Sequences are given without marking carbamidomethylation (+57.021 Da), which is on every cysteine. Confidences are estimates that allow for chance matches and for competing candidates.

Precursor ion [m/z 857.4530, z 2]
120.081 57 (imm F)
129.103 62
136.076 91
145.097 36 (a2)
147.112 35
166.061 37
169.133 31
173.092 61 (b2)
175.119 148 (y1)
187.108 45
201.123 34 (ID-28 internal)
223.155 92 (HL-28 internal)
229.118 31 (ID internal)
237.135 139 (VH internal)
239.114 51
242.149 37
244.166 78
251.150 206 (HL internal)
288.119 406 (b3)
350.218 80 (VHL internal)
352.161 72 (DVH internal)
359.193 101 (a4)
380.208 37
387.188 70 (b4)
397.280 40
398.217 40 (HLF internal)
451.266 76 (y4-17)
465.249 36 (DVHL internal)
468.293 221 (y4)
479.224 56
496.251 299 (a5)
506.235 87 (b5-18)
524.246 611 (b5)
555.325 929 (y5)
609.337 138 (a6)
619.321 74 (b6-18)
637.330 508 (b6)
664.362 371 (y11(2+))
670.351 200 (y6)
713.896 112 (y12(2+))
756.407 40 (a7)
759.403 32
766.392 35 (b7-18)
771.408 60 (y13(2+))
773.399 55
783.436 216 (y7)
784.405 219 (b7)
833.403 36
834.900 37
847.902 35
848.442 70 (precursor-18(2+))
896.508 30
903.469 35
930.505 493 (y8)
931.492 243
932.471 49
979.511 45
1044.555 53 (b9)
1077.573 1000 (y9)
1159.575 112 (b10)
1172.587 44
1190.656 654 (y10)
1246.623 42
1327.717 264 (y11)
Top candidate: TADVHLFFIDSPPVR (very strong, 99%)
Molecular formula: C80H120N20O22; Error: +1.7 ppm; Share of listed intensity explained: 87%; Bond coverage: 11 of 14; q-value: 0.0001; Protein's organism: Psylliodes chrysocephalus; Precursor neutral mass: 1712.891 Da; Order taken from the database: T1-A2, P12-V14

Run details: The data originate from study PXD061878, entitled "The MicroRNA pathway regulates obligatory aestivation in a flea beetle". The sample under study is from Psylliodes chrysocephalus. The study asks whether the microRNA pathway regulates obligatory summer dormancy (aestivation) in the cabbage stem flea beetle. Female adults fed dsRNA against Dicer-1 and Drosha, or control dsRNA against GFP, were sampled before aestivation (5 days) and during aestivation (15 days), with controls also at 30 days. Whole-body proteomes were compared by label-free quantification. Recorded for this sample: material: whole body, adult females (pool of 4). Digestion: trypsin. Fragment spectra were generated by HCD and measured on Q Exactive.